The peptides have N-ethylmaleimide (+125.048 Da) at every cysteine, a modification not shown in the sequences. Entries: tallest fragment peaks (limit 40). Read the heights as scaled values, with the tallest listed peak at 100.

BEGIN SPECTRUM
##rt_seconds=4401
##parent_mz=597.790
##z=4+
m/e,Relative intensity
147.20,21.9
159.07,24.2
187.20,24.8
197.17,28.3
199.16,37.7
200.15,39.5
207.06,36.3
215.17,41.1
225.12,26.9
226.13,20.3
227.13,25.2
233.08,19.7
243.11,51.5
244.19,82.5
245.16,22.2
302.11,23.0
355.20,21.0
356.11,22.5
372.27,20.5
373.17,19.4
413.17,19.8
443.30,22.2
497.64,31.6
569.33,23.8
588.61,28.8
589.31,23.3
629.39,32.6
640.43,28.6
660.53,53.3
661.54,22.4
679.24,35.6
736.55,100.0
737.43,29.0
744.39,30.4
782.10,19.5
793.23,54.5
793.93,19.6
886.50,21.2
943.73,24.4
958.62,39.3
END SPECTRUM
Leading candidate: [Acetyl]-EAMEDGEIDGNKVTLDWAKPK
Est. probability: 0.65
Fragment annotation:
m/z 147.20: y1
m/z 159.07: immonium W
m/z 215.17: a2
m/z 225.12: b2-H2O
m/z 227.13: y2-NH3
m/z 243.11: b2
m/z 244.19: y2
m/z 355.20: y3-NH3
m/z 356.11: b3-H2O
m/z 372.27: y3
m/z 443.30: y4
m/z 629.39: y5
m/z 679.24: y12²⁺
m/z 736.55: y13²⁺
m/z 744.39: y6
m/z 793.23: y14²⁺
m/z 943.73: y17²⁺
m/z 958.62: y8

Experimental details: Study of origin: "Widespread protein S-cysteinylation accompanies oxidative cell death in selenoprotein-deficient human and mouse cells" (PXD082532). The study covers Homo sapiens and Mus musculus. Sample conditions: extract: in-gel tryptic digest. Proteolytic enzyme: trypsin. Mass spectrometer: Orbitrap Fusion Lumos. Fragmentation method: HCD. Fragment tolerance: 0.5 m/z.